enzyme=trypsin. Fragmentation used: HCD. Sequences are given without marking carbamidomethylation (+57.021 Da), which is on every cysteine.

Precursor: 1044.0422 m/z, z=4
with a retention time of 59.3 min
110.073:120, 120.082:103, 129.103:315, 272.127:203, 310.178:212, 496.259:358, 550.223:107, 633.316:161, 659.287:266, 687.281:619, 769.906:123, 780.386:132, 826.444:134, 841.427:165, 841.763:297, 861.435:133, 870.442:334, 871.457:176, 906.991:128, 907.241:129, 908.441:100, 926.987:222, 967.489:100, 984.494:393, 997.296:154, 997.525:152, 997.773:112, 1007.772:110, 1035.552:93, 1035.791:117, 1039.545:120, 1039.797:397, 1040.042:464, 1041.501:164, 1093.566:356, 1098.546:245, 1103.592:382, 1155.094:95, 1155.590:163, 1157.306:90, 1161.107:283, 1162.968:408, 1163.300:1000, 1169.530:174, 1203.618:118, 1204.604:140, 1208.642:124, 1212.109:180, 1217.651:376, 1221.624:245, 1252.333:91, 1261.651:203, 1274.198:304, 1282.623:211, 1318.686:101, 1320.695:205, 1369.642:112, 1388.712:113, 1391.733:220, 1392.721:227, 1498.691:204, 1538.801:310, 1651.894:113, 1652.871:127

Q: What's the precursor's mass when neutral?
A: Applying (m/z − 1.00728) × 4 yields 4172.140 Da.

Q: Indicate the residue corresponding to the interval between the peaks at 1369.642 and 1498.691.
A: That is a gap of 129.049, so it matches glutamate (E) (residue mass 129.043).

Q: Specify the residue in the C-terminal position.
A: Lysine (K).

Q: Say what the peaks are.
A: y2 +YK = 310.178; y3 +W = 496.259; y4 +H = 633.316; y5 +F = 780.386; y6 +Q = 908.441; y8 +GK = 1093.566; y9 +Q = 1221.624; y10 +V = 1320.695; y11 +A = 1391.733; y12 +F = 1538.801; y12^2+ = 769.906; y13 +I = 1651.894; y13^2+ = 826.444; y18^2+ = 1103.592; y19^2+ +D = 1161.107; y20^2+ +I = 1217.651; y21^2+ +L = 1274.198; y30^3+ = 1162.968; y31^3+ +H = 1208.642; b5 = 550.223; b6 +H = 687.281; b11 = 1169.530; b12 +L = 1282.623; b13 +S = 1369.642; b14 +E = 1498.691; b16^2+ +KL = 870.442; b17^2+ +I = 926.987; b18^2+ +D = 984.494; b19^2+ +N = 1041.501; b20^2+ +N = 1098.546; b21^2+ +I = 1155.094; b22^2+ +N = 1212.109; b23^2+ +V = 1261.651; b23^3+ = 841.427; y1-18 = 129.103; y9-17 = 1204.604; b3-18 = 272.127; b16-18^2+ = 861.435; a6 = 659.287; precursor-18^4+ = 1039.545; precursor-17^4+ = 1039.797; immonium H = 110.073; immonium F = 120.082; b23^3+ iso1 = 841.763; precursor-17^4+ iso1 = 1040.042; b21^2+ iso1 = 1155.590; y30^3+ iso1 = 1163.300

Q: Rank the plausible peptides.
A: STTMEHPSLGQLSEKLIDNNINVIFAVQGKQFHWYK
Match probability: 99%

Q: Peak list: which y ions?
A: y2, y3, y4, y5, y6, y8, y9, y10, y11, y12, y13, y18, y19, y20, y21, y30 and y31.

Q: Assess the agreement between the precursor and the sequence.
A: Calculated m/z 1044.0361 implies an error of +5.8 ppm.

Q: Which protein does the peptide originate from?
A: Integrin beta-8 (ITGB8, P26012), residues 317 to 352.

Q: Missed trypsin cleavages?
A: 2, on the C-terminal side of K15 and K30.